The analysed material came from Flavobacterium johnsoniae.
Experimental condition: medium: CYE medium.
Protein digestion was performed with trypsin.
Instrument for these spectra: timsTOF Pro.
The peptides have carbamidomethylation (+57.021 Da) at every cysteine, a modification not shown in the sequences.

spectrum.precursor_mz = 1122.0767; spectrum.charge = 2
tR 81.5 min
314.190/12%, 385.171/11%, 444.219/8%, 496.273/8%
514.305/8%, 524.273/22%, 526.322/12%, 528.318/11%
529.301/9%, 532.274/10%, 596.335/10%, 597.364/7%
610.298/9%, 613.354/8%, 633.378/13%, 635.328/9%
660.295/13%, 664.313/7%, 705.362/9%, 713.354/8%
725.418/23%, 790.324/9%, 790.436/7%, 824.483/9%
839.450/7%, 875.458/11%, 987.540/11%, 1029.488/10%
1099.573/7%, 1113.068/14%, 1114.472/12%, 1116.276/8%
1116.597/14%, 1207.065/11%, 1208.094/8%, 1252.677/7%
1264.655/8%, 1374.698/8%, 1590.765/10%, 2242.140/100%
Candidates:
#1 QLADLLAVYESSYNLTDSLK [0.90]
Elemental formula: C100H159N23O35
Calculated monoisotopic mass: 2242.1369 Da
Error: +0.9 ppm
Source protein: L-arabinose isomerase (araA, A5FKW3)
Position in protein: 225-244
Measured neutral mass: 2242.139 Da
Order not shown by the fragments: Q1-A7, S11-Y13, N14-K20
Peak annotations:
314.190/12% "unassigned", 385.171/11% "unassigned", 444.219/8% "unassigned", 496.273/8% "unassigned"
514.305/8% "unassigned", 524.273/22% "b5-NH3", 526.322/12% "unassigned", 528.318/11% "unassigned"
529.301/9% "unassigned", 532.274/10% "unassigned", 596.335/10% "unassigned", 597.364/7% "unassigned"
610.298/9% "unassigned", 613.354/8% "unassigned", 633.378/13% "unassigned", 635.328/9% "unassigned"
660.295/13% "unassigned", 664.313/7% "unassigned", 705.362/9% "unassigned", 713.354/8% "unassigned"
725.418/23% "b7", 790.324/9% "unassigned", 790.436/7% "y7", 824.483/9% "b8"
839.450/7% "unassigned", 875.458/11% "unassigned", 987.540/11% "b9", 1029.488/10% "unassigned"
1099.573/7% "b10-NH3", 1113.068/14% "precursor-H2O^2+", 1114.472/12% "unassigned", 1116.276/8% "unassigned"
1116.597/14% "b10", 1207.065/11% "unassigned", 1208.094/8% "unassigned", 1252.677/7% "unassigned"
1264.655/8% "unassigned", 1374.698/8% "unassigned", 1590.765/10% "unassigned", 2242.140/100% "unassigned"